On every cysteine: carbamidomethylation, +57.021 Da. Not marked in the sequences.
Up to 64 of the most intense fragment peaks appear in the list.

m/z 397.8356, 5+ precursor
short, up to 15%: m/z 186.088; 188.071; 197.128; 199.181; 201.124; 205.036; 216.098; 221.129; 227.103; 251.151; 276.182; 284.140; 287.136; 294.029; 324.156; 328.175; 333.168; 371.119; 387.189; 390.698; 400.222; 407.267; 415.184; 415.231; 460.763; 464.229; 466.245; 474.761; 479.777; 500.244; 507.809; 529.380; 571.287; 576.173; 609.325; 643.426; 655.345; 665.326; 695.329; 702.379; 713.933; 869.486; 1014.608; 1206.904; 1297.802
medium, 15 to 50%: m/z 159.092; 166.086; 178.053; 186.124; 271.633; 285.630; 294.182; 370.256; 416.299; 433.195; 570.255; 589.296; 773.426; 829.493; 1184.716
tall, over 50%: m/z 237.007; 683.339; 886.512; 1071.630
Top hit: VSSKSAGAIIGKGGENIKRL [0.90]
Elemental formula: C85H153N27O27
Precursor mass error: -0.7 ppm
Intensity explained: 29%
Bond coverage: 9 of 19
Precursor neutral mass: 1984.142 Da
Stretches of unproven order: V1-A8, G14-E15, K18-L20
Matched peaks: 416.30 [y3]; 529.38 [y4]; 643.43 [y5]; 829.49 [y7]; 886.51 [y8]; 1014.61 [y9]; 507.81 [y9++]; 1071.63 [y10]; 1184.72 [y11]; 1297.80 [y12]; 869.49 [y8-NH3]; 216.10 [internal-SAG]; 287.14 [internal-SAGA]

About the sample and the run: The sample analysed here came from Caenorhabditis elegans. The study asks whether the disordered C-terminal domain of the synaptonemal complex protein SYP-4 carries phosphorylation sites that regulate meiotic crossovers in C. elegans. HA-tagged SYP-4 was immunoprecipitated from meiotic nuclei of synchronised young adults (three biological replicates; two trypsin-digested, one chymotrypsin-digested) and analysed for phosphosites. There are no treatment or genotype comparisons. Sample details: strain: syp-4::ha(ie29); gfp::cosa-1(meIs8); genotype: HA-tagged SYP-4, GFP-tagged COSA-1; material: meiotic nuclei from germline; time: young adult (48 hours after L1); medium: peptone-enriched nematode growth medium with E. coli OP50; treatment: bait: anti-HA antibody (SYP-4::HA); extract: anti-HA immunoprecipitation, in-gel digestion. Proteins were proteolysed with chymotrypsin.